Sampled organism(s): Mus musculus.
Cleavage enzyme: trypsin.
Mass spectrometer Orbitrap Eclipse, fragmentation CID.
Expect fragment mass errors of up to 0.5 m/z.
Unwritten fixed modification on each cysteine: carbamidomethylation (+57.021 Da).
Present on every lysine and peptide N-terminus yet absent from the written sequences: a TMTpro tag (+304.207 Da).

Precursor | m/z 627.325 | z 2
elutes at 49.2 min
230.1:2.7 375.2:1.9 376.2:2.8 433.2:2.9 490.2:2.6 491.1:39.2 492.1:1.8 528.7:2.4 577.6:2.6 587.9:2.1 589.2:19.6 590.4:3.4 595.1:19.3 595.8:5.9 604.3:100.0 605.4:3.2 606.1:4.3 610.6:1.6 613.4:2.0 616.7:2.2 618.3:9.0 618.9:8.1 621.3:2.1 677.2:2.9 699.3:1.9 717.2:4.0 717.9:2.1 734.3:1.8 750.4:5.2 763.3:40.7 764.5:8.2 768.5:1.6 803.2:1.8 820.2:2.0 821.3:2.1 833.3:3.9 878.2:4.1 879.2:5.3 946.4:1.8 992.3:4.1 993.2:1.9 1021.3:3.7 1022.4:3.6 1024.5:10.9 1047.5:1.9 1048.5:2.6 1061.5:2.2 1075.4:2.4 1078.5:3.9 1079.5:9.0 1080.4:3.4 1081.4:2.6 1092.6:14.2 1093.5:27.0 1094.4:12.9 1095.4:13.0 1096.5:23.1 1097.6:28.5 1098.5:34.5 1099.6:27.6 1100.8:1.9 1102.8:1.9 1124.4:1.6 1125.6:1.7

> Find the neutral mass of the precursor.
The calculation (m/z − 1.00728) × 2 returns 1252.635 Da.

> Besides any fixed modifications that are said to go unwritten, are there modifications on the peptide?
Yes. Present: formylation on S5.

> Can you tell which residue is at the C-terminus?
Arginine, written R.

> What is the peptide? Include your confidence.
ADWSS(fo)LSR - 85%

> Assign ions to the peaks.
b1 at 376.2, y4 at 490.2, b2 at 491.1, b2 isotope at 492.1, precursor-H2O++ at 618.3, b3 at 677.2, y6 at 763.3, y6 isotope at 764.5, y7 at 878.2, b5 at 879.2, b6 at 992.3, b6 isotope at 993.2, b7-H2O at 1061.5, b7 at 1079.5, b7 isotope at 1080.4